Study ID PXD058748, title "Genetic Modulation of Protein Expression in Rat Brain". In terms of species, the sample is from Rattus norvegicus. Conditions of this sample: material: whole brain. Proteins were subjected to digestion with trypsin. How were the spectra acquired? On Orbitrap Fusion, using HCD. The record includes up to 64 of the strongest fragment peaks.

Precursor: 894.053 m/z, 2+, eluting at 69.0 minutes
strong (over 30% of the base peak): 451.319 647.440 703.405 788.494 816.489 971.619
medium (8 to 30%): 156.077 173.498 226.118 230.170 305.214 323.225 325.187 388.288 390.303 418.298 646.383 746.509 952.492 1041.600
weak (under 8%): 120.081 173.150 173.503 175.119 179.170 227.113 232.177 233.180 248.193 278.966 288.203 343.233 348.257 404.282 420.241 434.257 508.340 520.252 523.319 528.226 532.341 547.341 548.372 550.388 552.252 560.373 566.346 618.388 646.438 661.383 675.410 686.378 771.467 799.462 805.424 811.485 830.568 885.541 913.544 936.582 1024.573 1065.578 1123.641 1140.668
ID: (tmtpro)-LNNGIPQVPVK(tmtpro)
Probability: 99%
Chemical formula: C69[13C]14H141N17[15N]4O21; Theoretical neutral mass: 1786.0962 Da; Matched intensity: 71%; Bond coverage: 10 of 10; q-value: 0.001; Protein: 3'-5' RNA helicase YTHDC2 (Ythdc2, A0A8I5ZKH1); Position in protein: 174-184; Protein's organism: Rattus norvegicus; Observed mass: 1786.091 Da
Fragment matches: int(PQ) (226.12); intact tag (305.21); int(PQV) (325.19); a1 (390.30); b1 (418.30); y1 (451.32); b2 (532.34); y2 (550.39); a3 (618.39); b3 (646.38); y3 (647.44); a4 (675.41); b4-NH3 (686.38); b4 (703.41); y4 (746.51); a5 (788.49); b5-NH3 (799.46); b5 (816.49); p-NH3++ (885.54); b6 (913.54); y6 (971.62); b7-NH3 (1024.57); b7 (1041.60); b8-NH3 (1123.64); b8 (1140.67)